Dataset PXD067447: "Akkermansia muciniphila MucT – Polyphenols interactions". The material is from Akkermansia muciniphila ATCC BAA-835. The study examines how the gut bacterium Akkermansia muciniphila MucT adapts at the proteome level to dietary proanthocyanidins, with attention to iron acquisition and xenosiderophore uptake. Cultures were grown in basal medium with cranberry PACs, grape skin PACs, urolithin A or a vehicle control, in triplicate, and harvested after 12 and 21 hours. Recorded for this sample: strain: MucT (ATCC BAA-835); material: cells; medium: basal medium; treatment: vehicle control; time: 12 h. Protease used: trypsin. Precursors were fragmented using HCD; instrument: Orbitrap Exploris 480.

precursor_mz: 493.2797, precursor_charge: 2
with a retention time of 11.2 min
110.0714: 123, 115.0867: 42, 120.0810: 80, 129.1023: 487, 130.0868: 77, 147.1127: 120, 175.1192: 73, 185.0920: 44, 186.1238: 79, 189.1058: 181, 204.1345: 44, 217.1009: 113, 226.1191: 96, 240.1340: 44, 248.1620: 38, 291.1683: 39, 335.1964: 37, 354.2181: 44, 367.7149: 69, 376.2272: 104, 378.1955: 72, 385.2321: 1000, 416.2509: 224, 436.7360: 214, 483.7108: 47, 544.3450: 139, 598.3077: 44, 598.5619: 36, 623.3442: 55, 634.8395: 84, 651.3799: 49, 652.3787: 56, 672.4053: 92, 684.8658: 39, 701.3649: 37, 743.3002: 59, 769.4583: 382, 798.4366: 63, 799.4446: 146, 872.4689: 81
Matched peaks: y7^2 385.2321; y1-H2O 129.1023; y7 769.4583; y4 416.2509; y8^2 436.7360; a2 189.1058; y5 544.3450; y1 147.1127; b2 217.1009; y7-H2O^2 376.2272; internal PQ 226.1191; y6 672.4053; y8 872.4689; y1-NH3 130.0868; y2 248.1620
Assignment: ICPQKPATK - 99%
Mass error: +2.2 ppm
Matched intensity: 69%
Bond coverage: 7 of 8
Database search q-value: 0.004
Taxon: Akkermansia muciniphila
Neutral mass: 984.545 Da
Order not fixed by the main ion series: P6-A7